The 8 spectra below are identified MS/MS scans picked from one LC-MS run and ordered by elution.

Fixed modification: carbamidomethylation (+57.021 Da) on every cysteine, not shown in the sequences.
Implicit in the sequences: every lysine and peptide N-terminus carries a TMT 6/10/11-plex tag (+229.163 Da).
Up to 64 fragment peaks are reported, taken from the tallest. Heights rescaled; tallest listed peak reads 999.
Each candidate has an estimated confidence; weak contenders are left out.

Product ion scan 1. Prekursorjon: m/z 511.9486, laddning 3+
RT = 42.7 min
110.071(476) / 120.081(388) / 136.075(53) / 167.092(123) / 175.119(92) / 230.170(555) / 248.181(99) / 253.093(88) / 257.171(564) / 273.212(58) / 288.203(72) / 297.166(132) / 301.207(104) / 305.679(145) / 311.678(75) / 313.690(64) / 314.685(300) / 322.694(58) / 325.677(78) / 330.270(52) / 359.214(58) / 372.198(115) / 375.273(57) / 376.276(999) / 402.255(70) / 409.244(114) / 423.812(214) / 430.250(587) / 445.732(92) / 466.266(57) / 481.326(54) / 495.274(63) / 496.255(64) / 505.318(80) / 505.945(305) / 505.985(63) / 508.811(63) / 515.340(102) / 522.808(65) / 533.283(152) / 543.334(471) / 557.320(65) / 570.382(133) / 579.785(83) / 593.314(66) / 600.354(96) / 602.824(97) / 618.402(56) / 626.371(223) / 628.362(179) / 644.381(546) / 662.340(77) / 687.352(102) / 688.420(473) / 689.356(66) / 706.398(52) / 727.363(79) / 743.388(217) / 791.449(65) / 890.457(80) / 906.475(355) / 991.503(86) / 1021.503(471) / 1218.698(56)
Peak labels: 376.28 is y1 +K, 257.17 is y2(2+) +H, 628.36 is y3 +D, 314.69 is y3(2+), 743.39 is y4 +D, 372.20 is y4(2+), 890.46 is y5 +F, 445.73 is y5(2+), 991.50 is y6 +T, 496.26 is y6(2+), 301.21 is b1 +A, 430.25 is b2 +E, 543.33 is b3 +I, 644.38 is b4 +T, 791.45 is b5 +F, 906.48 is b6 +D, 1021.50 is b7 +D, 579.79 is b8(2+) +H, 305.68 is y3-H2O(2+), 626.37 is b4-H2O, 273.21 is a1, 402.26 is a2, 515.34 is a3, 505.95 is parent-H2O(3+), 253.09 is internal DH, 110.07 is imm(H), 120.08 is imm(F), 230.17 is intact tag
Suggested sequence: AEITFDDHK, very strong
Monoisotopic mass: 1532.8241 Da
Cleavages seen: 8 of 8
Order not shown by the fragments: none

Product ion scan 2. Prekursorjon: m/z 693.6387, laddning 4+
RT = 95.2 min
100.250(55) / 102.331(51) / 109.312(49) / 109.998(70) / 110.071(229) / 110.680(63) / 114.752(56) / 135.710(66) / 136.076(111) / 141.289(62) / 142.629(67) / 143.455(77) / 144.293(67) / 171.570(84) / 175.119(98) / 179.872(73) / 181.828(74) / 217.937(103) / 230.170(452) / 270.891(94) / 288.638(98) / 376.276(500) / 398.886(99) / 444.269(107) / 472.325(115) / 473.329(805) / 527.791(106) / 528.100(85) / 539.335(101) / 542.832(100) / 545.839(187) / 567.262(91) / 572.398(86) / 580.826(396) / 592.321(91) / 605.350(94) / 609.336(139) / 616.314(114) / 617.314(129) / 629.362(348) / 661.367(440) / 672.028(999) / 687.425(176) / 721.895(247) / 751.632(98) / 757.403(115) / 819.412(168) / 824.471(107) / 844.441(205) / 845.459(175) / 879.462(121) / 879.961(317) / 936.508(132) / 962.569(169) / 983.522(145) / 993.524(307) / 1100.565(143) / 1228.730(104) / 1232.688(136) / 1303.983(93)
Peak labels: 376.28 is y1 +K, 473.33 is y2 +P, 572.40 is y3 +V, 687.43 is y4 +D, 542.83 is y8(2+), 617.31 is b5, 580.83 is b7(2+) +WK, 609.34 is b8(2+) +G, 721.90 is b10(2+) +PQ, 757.40 is b11(2+) +A, 844.44 is b13(2+) +SS, 879.96 is b14(2+) +A, 936.51 is b15(2+) +L, 993.52 is b16(2+) +N, 1100.57 is b18(2+) +VD, 230.17 is intact tag
Suggested sequence: GSGGEWKGPQASSALNVDVPK, very strong
Monoisotopic mass: 2770.5222 Da
Cleavages seen: 13 of 20
Order not shown by the fragments: G1-E5, W6-K7, P9-Q10

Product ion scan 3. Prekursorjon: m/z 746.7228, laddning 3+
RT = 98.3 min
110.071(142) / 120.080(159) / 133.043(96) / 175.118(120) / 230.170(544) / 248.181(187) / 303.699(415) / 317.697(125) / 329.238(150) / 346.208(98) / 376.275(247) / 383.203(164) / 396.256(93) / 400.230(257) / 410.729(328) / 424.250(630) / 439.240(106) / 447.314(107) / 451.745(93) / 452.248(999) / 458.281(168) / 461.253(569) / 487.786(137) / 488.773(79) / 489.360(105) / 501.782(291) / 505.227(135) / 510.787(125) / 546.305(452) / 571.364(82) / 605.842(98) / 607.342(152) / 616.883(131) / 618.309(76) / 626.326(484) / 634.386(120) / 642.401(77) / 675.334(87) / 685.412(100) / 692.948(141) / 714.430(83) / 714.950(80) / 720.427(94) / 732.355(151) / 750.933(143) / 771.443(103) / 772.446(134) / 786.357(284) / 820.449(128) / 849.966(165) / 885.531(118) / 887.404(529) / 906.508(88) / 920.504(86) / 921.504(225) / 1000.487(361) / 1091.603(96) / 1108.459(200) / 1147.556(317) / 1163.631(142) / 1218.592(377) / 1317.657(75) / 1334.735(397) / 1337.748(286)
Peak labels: 175.12 is y1 +R, 400.23 is y3 +PQ, 626.33 is y5 +PE, 786.36 is y6 +C, 887.40 is y7 +T, 1000.49 is y8 +L, 1147.56 is y9 +F, 1218.59 is y10 +A, 1317.66 is y11 +V, 424.25 is b2 +GH, 634.39 is b4 +PL, 317.70 is b4(2+), 346.21 is b5(2+) +G, 820.45 is b6 +E, 410.73 is b6(2+), 921.50 is b7 +T, 461.25 is b7(2+), 510.79 is b8(2+) +V, 1091.60 is b9 +A, 546.31 is b9(2+), 383.20 is y3-NH3, 452.25 is b7-H2O(2+), 501.78 is b8-H2O(2+), 396.26 is a2, 110.07 is imm(H), 120.08 is imm(F), 133.04 is imm(C(cam)), 230.17 is intact tag
Suggested sequence: GHPLGETVAFLTCPEPQR, very strong
Monoisotopic mass: 2237.1466 Da
Cleavages seen: 13 of 17
Order not shown by the fragments: G1-H2, P3-L4, P14-E15, P16-Q17

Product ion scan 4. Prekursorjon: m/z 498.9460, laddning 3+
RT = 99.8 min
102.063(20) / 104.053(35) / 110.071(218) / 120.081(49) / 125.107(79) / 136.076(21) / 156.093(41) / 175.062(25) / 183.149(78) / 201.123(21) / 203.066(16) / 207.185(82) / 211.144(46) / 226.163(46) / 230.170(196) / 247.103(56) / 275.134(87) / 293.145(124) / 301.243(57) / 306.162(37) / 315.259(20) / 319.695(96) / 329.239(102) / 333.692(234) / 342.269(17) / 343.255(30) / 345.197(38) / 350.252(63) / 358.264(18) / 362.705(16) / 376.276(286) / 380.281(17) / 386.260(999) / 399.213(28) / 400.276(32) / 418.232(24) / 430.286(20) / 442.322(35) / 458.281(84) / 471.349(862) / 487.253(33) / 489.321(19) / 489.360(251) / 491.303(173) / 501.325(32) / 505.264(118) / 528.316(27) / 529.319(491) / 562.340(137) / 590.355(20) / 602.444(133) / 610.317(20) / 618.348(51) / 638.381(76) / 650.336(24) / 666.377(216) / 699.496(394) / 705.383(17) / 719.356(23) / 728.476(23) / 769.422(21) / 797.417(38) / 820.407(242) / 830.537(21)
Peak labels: 376.28 is y1 +K, 491.30 is y2 +D, 562.34 is y3 +A, 418.23 is b2 +GM, 505.26 is b3 +S, 618.35 is b4 +I, 705.38 is b5 +S, 820.41 is b6 +D, 358.26 is y1-H2O, 487.25 is b3-H2O, 590.36 is a4, 104.05 is imm(M), 230.17 is intact tag
Suggested sequence: GMSISDLADK, very strong
Monoisotopic mass: 1493.8165 Da
Cleavages seen: 8 of 9
Order not shown by the fragments: G1-M2
Another precursor seems to contribute: DLAHMPLLK (3+, m/z 499.31): 458.28 is b2, 489.36 is y2, 529.32 is b3, 602.44 is y3, 666.38 is b4, 699.50 is y4, 797.42 is b5, 830.54 is y5

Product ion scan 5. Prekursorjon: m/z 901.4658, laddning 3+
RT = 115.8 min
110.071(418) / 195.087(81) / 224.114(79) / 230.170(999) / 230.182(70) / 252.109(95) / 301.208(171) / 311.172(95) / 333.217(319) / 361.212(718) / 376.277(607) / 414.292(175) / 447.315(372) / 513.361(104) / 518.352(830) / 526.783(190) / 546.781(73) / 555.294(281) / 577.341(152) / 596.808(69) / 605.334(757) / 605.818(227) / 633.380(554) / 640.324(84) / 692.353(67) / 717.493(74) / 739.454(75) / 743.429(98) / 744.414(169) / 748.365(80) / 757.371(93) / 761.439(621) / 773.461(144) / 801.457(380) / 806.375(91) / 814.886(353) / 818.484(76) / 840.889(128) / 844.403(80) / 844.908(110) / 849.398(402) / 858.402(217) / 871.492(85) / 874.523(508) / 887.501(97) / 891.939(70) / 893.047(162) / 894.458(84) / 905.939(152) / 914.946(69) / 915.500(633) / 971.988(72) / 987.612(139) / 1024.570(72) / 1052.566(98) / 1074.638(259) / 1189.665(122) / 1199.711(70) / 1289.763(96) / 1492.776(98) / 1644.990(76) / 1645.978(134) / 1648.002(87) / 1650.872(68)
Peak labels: 376.28 is y1 +K, 447.32 is y2 +A, 518.35 is y3 +A, 633.38 is y4 +D, 761.44 is y5 +Q, 874.52 is y6 +L, 987.61 is y7 +L, 1074.64 is y8 +S, 1189.67 is y9 +D, 1492.78 is y12 +SSE, 894.46 is y15(2+) +HGT, 361.21 is b1 +M, 605.33 is b3 +PF, 801.46 is b5 +PV, 915.50 is b6 +N, 1052.57 is b7 +H, 526.78 is b7(2+), 555.29 is b8(2+) +G, 605.82 is b9(2+) +T, 757.37 is b12(2+) +SSE, 814.89 is b13(2+) +D, 858.40 is b14(2+) +S, 914.95 is b15(2+) +L, 743.43 is y5-H2O, 744.41 is y5-NH3, 546.78 is b8-NH3(2+), 596.81 is b9-H2O(2+), 640.32 is b10-H2O(2+), 748.37 is b12-H2O(2+), 806.38 is b13-NH3(2+), 849.40 is b14-H2O(2+), 905.94 is b15-H2O(2+), 333.22 is a1, 577.34 is a3, 773.46 is a5, 887.50 is a6, 1024.57 is a7, 195.09 is internal HG, 224.11 is internal NH-CO, 252.11 is internal NH, 311.17 is internal PVN, 692.35 is internal PFPVNH, 110.07 is imm(H), 230.17 is intact tag
Suggested sequence: MPFPVNHGTSSEDSLLQDAAK, very strong
Monoisotopic mass: 2701.3787 Da
Cleavages seen: 16 of 20
Order not shown by the fragments: P2-F3, P4-V5, S10-E12

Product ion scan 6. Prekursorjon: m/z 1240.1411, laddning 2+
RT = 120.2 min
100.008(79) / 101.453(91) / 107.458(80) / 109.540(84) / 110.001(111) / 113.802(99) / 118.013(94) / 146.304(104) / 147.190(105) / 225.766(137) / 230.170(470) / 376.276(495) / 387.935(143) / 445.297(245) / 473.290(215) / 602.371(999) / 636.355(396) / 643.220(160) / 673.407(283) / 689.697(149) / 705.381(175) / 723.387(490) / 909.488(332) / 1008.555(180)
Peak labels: 376.28 is y1 +K, 602.37 is y3 +PE, 673.41 is y4 +A, 473.29 is b3 +SGV, 636.36 is b4 +Y, 723.39 is b5 +S, 909.49 is b7 +VS, 1008.56 is b8 +V, 705.38 is b5-H2O, 445.30 is a3, 230.17 is intact tag
Suggested sequence: SGVYSVSVGGSDAYFTAPEK, strong
Monoisotopic mass: 2478.2684 Da
Cleavages seen: 8 of 19
Order not shown by the fragments: S1-V3, V6-S7, G9-T16, P18-E19

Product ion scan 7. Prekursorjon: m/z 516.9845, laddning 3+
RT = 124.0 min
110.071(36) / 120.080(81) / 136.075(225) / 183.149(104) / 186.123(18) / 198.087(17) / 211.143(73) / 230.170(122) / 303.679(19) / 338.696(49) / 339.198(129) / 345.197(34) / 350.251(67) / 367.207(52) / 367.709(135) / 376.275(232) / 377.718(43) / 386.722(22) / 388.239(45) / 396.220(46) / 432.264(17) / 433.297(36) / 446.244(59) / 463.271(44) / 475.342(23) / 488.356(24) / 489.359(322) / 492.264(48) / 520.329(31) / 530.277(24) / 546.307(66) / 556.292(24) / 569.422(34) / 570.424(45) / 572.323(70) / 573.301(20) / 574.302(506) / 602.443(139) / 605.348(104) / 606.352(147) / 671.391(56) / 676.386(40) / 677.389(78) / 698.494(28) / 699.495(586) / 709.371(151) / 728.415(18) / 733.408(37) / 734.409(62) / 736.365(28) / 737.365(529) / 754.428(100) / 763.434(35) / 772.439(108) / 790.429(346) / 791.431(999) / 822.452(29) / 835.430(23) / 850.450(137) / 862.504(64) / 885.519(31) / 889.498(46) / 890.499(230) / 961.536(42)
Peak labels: 376.28 is y1 +K, 489.36 is y2 +L, 602.44 is y3 +L, 699.50 is y4 +P, 350.25 is y4(2+), 345.20 is b1 +D, 446.24 is b2 +T, 574.30 is b3 +Q, 737.37 is b4 +Y, 850.45 is b5 +L, 556.29 is b3-H2O, 546.31 is a3, 709.37 is a4, 822.45 is a5, 183.15 is internal LP-CO, 211.14 is internal LP, 136.08 is imm(Y), 230.17 is intact tag
Suggested sequence: DTQYLPLLK, very strong
Monoisotopic mass: 1547.9329 Da
Cleavages seen: 8 of 8
Order not shown by the fragments: none

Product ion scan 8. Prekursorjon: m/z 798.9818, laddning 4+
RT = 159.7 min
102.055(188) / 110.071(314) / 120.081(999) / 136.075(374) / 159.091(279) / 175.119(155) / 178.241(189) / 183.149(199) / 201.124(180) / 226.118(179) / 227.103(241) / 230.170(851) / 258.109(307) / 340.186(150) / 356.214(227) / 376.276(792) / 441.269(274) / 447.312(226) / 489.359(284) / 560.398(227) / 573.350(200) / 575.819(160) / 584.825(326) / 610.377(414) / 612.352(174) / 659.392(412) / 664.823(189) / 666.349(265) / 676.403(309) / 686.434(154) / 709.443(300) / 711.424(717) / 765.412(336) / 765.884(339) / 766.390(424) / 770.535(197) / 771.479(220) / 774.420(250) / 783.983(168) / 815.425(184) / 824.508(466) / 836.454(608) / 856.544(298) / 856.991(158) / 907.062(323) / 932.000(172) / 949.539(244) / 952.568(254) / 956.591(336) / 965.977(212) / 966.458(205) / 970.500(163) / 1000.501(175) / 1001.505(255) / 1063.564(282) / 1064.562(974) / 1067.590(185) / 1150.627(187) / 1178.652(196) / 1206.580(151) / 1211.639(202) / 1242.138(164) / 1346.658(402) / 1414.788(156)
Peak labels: 376.28 is y1 +K, 659.39 is y4 +PAD, 573.35 is y6(2+) +EK, 686.43 is y8(2+) +IL, 771.48 is y10(2+) +GL, 856.54 is y12(2+) +IG, 907.06 is y13(2+) +T, 956.59 is y14(2+) +V, 709.44 is y16(3+) +TI, 612.35 is b4, 711.42 is b5 +V, 824.51 is b6 +I, 952.57 is b8 +GA, 1067.59 is b9 +D, 1150.63 is b10-H2O, 102.06 is imm(E), 230.17 is intact tag
Suggested sequence: APDVVIGADTIVTIGGLILEKPADK, very strong
Monoisotopic mass: 3191.8990 Da
Cleavages seen: 13 of 24
Order not shown by the fragments: A1-V4, G7-A8, T10-I11, I14-G15, G16-L17, E20-K21, P22-D24

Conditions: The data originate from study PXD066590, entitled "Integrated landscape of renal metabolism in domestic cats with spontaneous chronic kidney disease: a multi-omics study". The sample was obtained from Felis catus. Recorded for this sample: material: kidney medulla. Proteolysis was carried out with trypsin. Recorded on Orbitrap Fusion Lumos.